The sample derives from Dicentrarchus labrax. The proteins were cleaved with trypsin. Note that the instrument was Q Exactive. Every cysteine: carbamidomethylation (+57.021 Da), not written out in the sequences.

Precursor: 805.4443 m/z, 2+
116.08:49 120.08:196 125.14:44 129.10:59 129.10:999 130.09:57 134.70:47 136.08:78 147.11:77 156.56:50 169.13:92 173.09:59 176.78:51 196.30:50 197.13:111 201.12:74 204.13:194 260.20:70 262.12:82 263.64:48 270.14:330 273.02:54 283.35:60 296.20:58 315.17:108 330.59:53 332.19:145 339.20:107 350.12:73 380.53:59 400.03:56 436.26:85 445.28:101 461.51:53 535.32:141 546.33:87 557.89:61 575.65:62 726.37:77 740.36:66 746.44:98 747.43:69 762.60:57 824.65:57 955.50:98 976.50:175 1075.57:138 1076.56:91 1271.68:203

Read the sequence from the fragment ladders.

The precursor is at m/z 805.4443, its charge is 2+, and its neutral mass is 1608.874 Da.

y series, read from the C-terminus, starting from water plus a proton (19.018):
y1 147.11: +128.09 = K
y2 204.13: +57.02 = G
y3 332.19: +128.06 = Q
y4 445.28: +113.09 = L/I
y5 546.33: +101.05 = T
y7 746.44: +200.11 = a gap (could be L/I + S, or T + V, in either order)
y9 976.50: +230.06 = a mass that would fit D + D
y10 1075.57: +99.07 = V
y12 1271.68: +196.11 = a gap (could be P + V, in either order)
What remains between the final y ion and the whole peptide (MH+)? 338.20 = a gap (residues unknown)

Take a proton (1.007) as the start and read the b series from the N-terminus:
b(n) 339.20: +338.19 = a gap (residues unknown)
b(n) 436.26: +97.06 = P
b(n) 535.32: +99.06 = V

The steps fix [338.19 Da]PVV[230.06 Da][200.11 Da]TLQGK, where a mass stands for residues that they leave open. L stands for leucine or isoleucine, which have the same mass.

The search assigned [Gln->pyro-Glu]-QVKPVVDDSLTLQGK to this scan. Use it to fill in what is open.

338.19: [Gln->pyro-Glu]-QVK, 338.195 by calculation
230.06: DD, 230.054 by calculation
200.11: SL, 200.116 by calculation
Peptide mass: 1608.872 Da (calculated).

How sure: 99%
Ions assigned:
- y1, 147.11
- y2, 204.13
- y3, 332.19
- y4, 445.28
- y5, 546.33
- y7, 746.44
- y9, 976.50
- y10, 1075.57
- y12, 1271.68
- b3, 339.20
- b4, 436.26
- b5, 535.32
- y1-H2O, 129.10
- y1-NH3, 130.09
- y3-NH3, 315.17
- internal PVV, 296.20